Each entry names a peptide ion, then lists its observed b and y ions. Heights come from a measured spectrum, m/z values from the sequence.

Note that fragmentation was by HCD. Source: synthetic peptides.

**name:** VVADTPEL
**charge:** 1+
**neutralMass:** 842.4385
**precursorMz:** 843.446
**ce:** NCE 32
Ion m/z | relative abundance | ion
:-: | :-: | :-:
199.144 | 25 | b(2)
261.145 | 6 | y(2)
270.181 | 8 | b(3)
358.197 | 100 | y(3)
385.208 | 9 | b(4)
459.245 | 12 | y(4)
486.256 | 11 | b(5)
712.351 | 2 | b(7)

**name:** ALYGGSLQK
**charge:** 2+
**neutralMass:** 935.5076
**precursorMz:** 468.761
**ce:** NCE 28
Ion m/z | relative abundance | ion
:-: | :-: | :-:
147.113 | 3 | y(1)
185.128 | 22 | b(2)
275.171 | 5 | y(2)
348.192 | 1 | b(3)
376.701 | 15 | y(7)^2
388.255 | 2 | y(3)
433.243 | 1 | y(8)^2
475.287 | 2 | y(4)
532.309 | 10 | y(5)
589.330 | 54 | y(6)
752.394 | 100 | y(7)
865.478 | 2 | y(8)

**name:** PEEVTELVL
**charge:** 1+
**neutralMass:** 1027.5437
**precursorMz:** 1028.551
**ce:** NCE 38
Ion m/z | relative abundance | ion
:-: | :-: | :-:
227.103 | 57 | b(2)
356.145 | 100 | b(3)
455.214 | 23 | b(4)
556.261 | 5 | b(5)
685.304 | 7 | b(6)
798.388 | 2 | b(7)

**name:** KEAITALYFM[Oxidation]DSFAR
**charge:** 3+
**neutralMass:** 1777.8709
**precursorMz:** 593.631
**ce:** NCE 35
Ion m/z | relative abundance | ion
:-: | :-: | :-:
175.119 | 25 | y(1)
246.156 | 9 | y(2)
258.145 | 9 | b(2)
329.182 | 11 | b(3)
364.221 | 2 | b(7)^2
371.663 | 5 | y(6)^2
393.224 | 16 | y(3)
442.266 | 16 | b(4)
445.197 | 23 | y(7)^2
480.257 | 67 | y(4)
526.729 | 8 | y(8)^2
543.314 | 11 | b(5)
595.283 | 100 | y(5)
614.351 | 78 | b(6)
727.435 | 88 | b(7)
742.319 | 70 | y(6)
889.387 | 50 | y(7)
890.498 | 28 | b(8)
1037.567 | 6 | b(9)
1052.451 | 16 | y(8)

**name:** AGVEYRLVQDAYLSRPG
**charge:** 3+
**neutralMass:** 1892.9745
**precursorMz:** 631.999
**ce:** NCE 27
Ion m/z | relative abundance | ion
:-: | :-: | :-:
129.066 | 7 | b(2)
173.092 | 18 | y(2)
228.134 | 23 | b(3)
265.158 | 2 | y(5)^2
329.193 | 13 | y(3)
338.674 | 4 | b(6)^2
346.690 | 11 | y(6)^2
357.177 | 10 | b(4)
395.216 | 5 | b(7)^2
416.225 | 74 | y(4)
444.751 | 8 | b(8)^2
503.751 | 4 | y(9)^2
508.780 | 9 | b(9)^2
529.309 | 95 | y(5)
566.293 | 47 | b(10)^2
601.812 | 18 | b(11)^2
676.341 | 10 | b(6)
687.878 | 10 | y(12)^2
692.373 | 96 | y(6)
763.410 | 29 | y(7)
769.410 | 59 | y(13)^2
789.425 | 28 | b(7)
833.931 | 100 | y(14)^2
861.452 | 21 | b(15)^2
878.437 | 40 | y(8)
883.465 | 15 | y(15)^2
888.494 | 38 | b(8)
911.976 | 17 | y(16)^2
1006.495 | 20 | y(9)
1016.552 | 8 | b(9)
1105.564 | 2 | y(10)
1131.579 | 15 | b(10)
1202.616 | 22 | b(11)
1365.680 | 6 | b(12)

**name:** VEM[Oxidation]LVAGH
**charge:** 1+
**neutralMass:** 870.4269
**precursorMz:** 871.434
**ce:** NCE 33
Ion m/z | relative abundance | ion
:-: | :-: | :-:
156.077 | 56 | y(1)
213.098 | 53 | y(2)
284.135 | 100 | y(3)
376.154 | 80 | b(3)
383.204 | 37 | y(4)
489.238 | 62 | b(4)
496.288 | 23 | y(5)
588.306 | 26 | b(5)

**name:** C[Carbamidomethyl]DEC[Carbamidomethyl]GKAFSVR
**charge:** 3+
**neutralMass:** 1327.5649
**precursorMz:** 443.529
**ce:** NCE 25
Ion m/z | relative abundance | ion
:-: | :-: | :-:
175.119 | 25 | y(1)
254.648 | 8 | y(4)^2
274.187 | 6 | y(2)
276.065 | 18 | b(2)
290.166 | 3 | y(5)^2
354.214 | 5 | y(6)^2
361.219 | 55 | y(3)
375.631 | 4 | b(6)^2
382.724 | 27 | y(7)^2
405.107 | 16 | b(3)
411.149 | 9 | b(7)^2
462.740 | 64 | y(8)^2
508.288 | 54 | y(4)
527.261 | 67 | y(9)^2
565.138 | 3 | b(4)
579.325 | 66 | y(5)
584.774 | 100 | y(10)^2
622.160 | 5 | b(5)
707.420 | 3 | y(6)
764.441 | 9 | y(7)
821.292 | 4 | b(7)
924.472 | 2 | y(8)

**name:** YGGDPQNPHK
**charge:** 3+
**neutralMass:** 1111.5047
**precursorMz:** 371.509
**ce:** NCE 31
Ion m/z | relative abundance | ion
:-: | :-: | :-:
147.113 | 17 | y(1)
221.092 | 15 | b(2)
278.114 | 10 | b(3)
284.172 | 30 | y(2)
312.167 | 2 | y(5)^2
360.693 | 100 | y(6)^2
381.224 | 39 | y(3)
393.140 | 29 | b(4)
418.206 | 6 | y(7)^2
446.717 | 1 | y(8)^2
475.228 | 6 | y(9)^2
490.193 | 2 | b(5)
495.267 | 15 | y(4)
618.252 | 2 | b(6)
623.326 | 14 | y(5)
720.379 | 37 | y(6)
835.406 | 1 | y(7)

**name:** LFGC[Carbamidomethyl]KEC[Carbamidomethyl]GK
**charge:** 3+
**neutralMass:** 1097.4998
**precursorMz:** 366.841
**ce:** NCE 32
Ion m/z | relative abundance | ion
:-: | :-: | :-:
147.113 | 30 | y(1)
204.134 | 49 | y(2)
261.160 | 5 | b(2)
311.155 | 10 | y(5)^2
364.165 | 98 | y(3)
391.170 | 52 | y(6)^2
419.681 | 77 | y(7)^2
493.208 | 100 | y(4)
621.302 | 70 | y(5)
781.333 | 15 | y(6)
838.355 | 35 | y(7)

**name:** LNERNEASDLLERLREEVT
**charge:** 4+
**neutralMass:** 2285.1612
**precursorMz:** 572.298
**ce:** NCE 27
Ion m/z | relative abundance | ion
:-: | :-: | :-:
120.066 | 3 | y(1)
228.134 | 8 | b(2)
378.685 | 8 | b(6)^2
414.204 | 6 | b(7)^2
451.756 | 1 | y(7)^2
627.321 | 2 | b(5)
629.362 | 14 | y(10)^2
644.004 | 6 | y(16)^3
686.875 | 16 | y(11)^2
687.019 | 50 | y(17)^3
690.019 | 2 | b(17)^3
723.042 | 5 | b(18)^3
725.033 | 100 | y(18)^3
730.391 | 60 | y(12)^2
756.363 | 5 | b(6)
765.910 | 16 | y(13)^2
827.401 | 1 | b(7)